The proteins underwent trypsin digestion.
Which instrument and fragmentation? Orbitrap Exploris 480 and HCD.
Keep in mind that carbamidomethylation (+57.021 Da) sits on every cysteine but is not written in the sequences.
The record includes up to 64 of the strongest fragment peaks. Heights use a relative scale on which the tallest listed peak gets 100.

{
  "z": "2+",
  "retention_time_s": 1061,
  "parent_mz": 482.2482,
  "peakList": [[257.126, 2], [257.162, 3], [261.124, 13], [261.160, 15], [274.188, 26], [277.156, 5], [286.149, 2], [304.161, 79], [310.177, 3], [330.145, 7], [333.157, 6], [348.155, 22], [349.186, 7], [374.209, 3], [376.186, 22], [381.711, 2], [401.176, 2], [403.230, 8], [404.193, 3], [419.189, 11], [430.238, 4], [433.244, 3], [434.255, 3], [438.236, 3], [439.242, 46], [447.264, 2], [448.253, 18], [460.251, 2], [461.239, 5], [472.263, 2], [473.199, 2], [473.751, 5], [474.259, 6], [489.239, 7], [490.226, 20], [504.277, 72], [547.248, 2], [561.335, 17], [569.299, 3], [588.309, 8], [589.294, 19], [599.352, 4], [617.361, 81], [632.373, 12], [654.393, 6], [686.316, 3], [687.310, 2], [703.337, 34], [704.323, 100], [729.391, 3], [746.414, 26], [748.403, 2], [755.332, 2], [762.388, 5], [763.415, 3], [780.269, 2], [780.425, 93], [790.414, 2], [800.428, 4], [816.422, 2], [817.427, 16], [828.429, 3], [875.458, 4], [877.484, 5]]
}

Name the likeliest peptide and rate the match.
FIDVANER (high, 99%)

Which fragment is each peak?
  261.160 b_2
  286.149 y_2-H2O
  304.161 y_2
  376.186 b_3
  401.176 y_3-NH3
  489.239 y_4
  588.309 y_5
  686.316 y_6-NH3
  703.337 y_6
  816.422 y_7

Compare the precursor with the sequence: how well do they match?
Calculation gives m/z 482.2483, hence an error of -0.3 ppm.

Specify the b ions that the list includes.
b2 and b3.